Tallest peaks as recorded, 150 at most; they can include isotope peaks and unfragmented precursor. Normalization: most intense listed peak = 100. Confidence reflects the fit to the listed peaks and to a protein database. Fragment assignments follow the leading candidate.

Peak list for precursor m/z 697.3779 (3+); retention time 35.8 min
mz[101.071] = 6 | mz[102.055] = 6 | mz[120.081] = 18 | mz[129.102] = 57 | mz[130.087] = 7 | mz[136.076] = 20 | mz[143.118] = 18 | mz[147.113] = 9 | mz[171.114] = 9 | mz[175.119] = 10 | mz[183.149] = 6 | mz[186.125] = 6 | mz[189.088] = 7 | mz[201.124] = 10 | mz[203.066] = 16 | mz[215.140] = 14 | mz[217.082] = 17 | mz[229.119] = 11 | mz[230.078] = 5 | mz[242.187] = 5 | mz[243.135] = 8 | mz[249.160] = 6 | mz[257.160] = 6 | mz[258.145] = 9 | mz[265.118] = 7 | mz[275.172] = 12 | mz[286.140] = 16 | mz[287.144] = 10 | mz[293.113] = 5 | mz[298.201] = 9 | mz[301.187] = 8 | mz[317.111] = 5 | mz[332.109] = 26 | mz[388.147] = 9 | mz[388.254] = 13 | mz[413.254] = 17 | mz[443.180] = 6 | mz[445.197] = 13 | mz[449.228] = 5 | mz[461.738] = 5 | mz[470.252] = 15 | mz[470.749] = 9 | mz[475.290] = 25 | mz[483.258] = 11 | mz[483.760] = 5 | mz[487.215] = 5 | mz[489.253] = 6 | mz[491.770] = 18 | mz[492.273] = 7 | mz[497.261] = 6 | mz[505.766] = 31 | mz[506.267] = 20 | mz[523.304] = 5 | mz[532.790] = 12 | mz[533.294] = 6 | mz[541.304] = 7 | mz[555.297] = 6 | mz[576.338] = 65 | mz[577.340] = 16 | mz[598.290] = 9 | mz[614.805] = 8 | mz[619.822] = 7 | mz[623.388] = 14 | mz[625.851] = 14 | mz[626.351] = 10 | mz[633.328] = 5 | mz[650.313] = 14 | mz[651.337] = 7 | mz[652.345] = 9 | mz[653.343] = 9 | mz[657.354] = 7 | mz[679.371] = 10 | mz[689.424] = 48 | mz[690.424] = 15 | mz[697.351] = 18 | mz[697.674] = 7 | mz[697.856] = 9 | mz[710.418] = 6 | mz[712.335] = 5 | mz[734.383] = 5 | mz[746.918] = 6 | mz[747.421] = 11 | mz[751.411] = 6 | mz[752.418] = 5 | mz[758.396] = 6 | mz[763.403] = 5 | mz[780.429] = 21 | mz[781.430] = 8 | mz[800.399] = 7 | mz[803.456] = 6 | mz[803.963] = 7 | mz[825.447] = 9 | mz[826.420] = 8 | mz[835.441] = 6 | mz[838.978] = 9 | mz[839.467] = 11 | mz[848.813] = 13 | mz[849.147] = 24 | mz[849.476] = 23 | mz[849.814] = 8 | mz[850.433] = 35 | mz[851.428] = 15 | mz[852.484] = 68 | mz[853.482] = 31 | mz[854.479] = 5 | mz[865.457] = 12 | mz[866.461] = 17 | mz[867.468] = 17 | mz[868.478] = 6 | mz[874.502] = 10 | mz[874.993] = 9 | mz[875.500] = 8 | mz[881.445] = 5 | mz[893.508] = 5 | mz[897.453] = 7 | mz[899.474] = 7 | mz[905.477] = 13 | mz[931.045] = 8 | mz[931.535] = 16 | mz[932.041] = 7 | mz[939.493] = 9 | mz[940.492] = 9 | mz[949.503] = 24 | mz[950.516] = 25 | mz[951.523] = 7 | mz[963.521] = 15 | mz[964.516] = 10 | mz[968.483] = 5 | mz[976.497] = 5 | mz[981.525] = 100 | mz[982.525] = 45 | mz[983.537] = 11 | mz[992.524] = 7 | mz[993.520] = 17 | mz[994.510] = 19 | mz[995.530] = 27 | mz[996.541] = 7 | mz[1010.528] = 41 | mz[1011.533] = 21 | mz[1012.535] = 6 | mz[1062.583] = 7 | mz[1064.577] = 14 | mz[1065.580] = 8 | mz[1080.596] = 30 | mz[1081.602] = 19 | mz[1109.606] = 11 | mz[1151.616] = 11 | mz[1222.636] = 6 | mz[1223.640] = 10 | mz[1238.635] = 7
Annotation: y8 = 981.525 | y7 = 852.484 | y5 = 576.338 | y1-H2O = 129.102 | y6 = 689.424 | y8 isotope = 982.525 | b10 = 1010.528 | y7 isotope = 853.482 | b10 2+ = 505.766 | y9 = 1080.596 | y4 = 475.290 | b10 isotope = 1011.533 | Imm-Y = 136.076 | b10 2+ isotope = 506.267 | a11 = 1081.602 | a2 = 143.118 | b10-NH3 = 993.520 | b4 = 413.254 | y5 isotope = 577.340 | b9 2+ = 470.252 | y6 isotope = 690.424 | y8-H2O = 963.521 | b6 = 623.388 | internal-LT = 215.140 | y3 = 388.254 | y2 = 275.172 | b11 = 1109.606 | internal-VE = 229.119 | y10 = 1151.616 | internal-IS = 201.124 | y8-H2O isotope = 964.516 | b8 = 825.447 | b2 = 171.114 | y2-NH3 = 258.145 | internal-SDNA = 388.147 | y1 = 147.113 | b9 = 939.493 | b9 isotope = 940.492 | y9-H2O = 1062.583 | b12 = 1238.635 | b10-H2O = 992.524 | b17-H2O 2+ = 899.474 | y1-NH3 = 130.087 | internal-TS = 189.088 | b12 2+ = 619.822 | internal-EY-CO = 265.118 | internal-GK = 186.125 | Imm-Q = 101.071 | Imm-E = 102.055 | b11 2+ = 555.297 | b10-NH3 2+ = 497.261 | b10 2nd isotope = 1012.535 | b7 = 710.418 | y2-H2O = 257.160 | y7 2nd isotope = 854.479 | y13 2+ = 734.383 | b9-NH3 2+ = 461.738 | internal-EY = 293.113 | internal-SDN = 317.111 | internal-DN = 230.078
Sequence: LGKNPISDNAVEYLTSLQK, confident, 99%
Modifications: none; Elemental formula: C92H152N24O31; Precursor mass error: +3.0 ppm; Backbone bonds with an ion: 15 of 18; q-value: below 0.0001; Protein: Cytochrome c domain-containing protein (Celly_0450, F0R9G3); Protein's organism: Cellulophaga lytica; Neutral mass: 2089.112 Da
Probable co-eluting peptide: SDEIVSIFSDGPK (2+, m/z 697.35): b2 = 203.066 | y3 = 301.187 | b3 = 332.109 | b4 = 445.197 | y6 = 650.313 | y7 = 763.403 | y8 = 850.433 | y9 = 949.503

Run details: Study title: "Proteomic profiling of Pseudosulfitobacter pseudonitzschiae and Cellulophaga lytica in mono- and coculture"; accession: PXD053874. The study covers Cellulophaga lytica and Pseudosulfitobacter pseudonitzschiae. Conditions of this sample: material: cells from agar colonies; medium: RMAR agar (1.2% agar). The protease here was trypsin. Setup: Orbitrap Exploris 480, HCD.